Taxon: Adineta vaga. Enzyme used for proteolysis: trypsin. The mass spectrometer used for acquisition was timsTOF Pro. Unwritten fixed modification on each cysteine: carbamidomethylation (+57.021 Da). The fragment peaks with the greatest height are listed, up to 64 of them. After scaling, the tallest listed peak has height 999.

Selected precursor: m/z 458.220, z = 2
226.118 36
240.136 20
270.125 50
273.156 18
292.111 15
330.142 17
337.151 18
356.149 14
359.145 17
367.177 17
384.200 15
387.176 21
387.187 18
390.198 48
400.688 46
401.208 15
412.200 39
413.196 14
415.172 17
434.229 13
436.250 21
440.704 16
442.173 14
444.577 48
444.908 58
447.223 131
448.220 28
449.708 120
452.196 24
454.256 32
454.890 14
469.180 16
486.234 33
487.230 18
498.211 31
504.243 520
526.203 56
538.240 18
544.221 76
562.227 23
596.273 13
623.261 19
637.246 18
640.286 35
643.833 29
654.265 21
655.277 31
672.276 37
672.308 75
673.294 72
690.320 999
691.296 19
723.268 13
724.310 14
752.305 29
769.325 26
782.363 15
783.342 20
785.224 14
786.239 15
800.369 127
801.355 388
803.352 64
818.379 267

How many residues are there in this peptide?
The peptide is 9 residues long.

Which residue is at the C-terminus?
Lysine, K.

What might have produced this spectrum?
PQWGGGGEK (99%)

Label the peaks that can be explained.
690.320 y7; 504.243 y6; 801.355 y8-17; 818.379 y8; 447.223 y5; 800.369 y8-18; 449.708 prec-17^2; 672.308 y7-18; 673.294 y7-17; 390.198 y4; 400.688 y8-18^2; 412.200 b3; 226.118 b2; 640.286 b7; 486.234 y6-18; 752.305 b8-17; 769.325 b8; 452.196 b4-17; 623.261 b7-17; 337.151 y7-17^2; 384.200 a3

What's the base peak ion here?
The peak at m/z 690.320 is assigned to y7, which represents the last 7 residues (WGGGGEK), charge 1+.

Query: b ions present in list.
b2, b3, b7 and b8.

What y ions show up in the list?
y4, y5, y6, y7 and y8.